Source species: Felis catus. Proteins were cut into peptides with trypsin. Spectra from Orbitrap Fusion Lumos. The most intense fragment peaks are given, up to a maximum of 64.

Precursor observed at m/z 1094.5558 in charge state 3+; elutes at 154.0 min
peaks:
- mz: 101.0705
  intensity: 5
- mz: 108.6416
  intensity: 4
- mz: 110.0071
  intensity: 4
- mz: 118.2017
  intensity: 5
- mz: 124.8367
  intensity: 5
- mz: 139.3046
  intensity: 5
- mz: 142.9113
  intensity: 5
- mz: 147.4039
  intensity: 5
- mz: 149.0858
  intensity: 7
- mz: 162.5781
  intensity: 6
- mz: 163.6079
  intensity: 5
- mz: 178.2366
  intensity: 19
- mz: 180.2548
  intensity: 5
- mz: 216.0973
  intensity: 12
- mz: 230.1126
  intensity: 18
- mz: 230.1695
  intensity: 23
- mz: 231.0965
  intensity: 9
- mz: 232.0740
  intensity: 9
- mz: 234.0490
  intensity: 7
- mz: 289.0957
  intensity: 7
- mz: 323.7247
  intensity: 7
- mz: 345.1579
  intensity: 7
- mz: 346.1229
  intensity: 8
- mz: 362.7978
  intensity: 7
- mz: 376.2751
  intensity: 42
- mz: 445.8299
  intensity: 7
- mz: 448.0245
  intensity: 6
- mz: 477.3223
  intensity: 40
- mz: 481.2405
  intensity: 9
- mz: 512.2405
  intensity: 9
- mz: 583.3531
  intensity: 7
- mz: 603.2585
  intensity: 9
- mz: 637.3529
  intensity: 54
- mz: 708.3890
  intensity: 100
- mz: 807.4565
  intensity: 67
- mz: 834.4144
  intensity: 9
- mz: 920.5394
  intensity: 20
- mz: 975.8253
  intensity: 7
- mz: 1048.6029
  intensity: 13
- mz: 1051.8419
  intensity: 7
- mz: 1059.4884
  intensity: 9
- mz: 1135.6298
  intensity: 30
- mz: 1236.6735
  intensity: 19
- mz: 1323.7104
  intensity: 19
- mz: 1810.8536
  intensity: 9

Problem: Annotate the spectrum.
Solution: 101.07 (Q immonium) | 216.10 (int SQ) | 230.11 (int QT) | 230.17 (intact tag) | 231.10 (b_2) | 232.07 (int C(cam)A) | 289.10 (int QC(cam)) | 345.16 (int C(cam)AL) | 346.12 (b_3) | 376.28 (y_1) | 477.32 (y_2) | 603.26 (b_6) | 637.35 (y_3) | 708.39 (y_4) | 807.46 (y_5) | 920.54 (y_6) | 1048.60 (y_7) | 1059.49 (b_10) | 1135.63 (y_8) | 1236.67 (y_9) | 1323.71 (y_10)

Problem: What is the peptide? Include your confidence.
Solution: TEDSGLQTQVIAAATQC(cam)ALSTSQLVAC(cam)TK(tmt) (0.99)

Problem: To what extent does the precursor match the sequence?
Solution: From the calculated m/z, 1094.5567, an error of -0.8 ppm follows.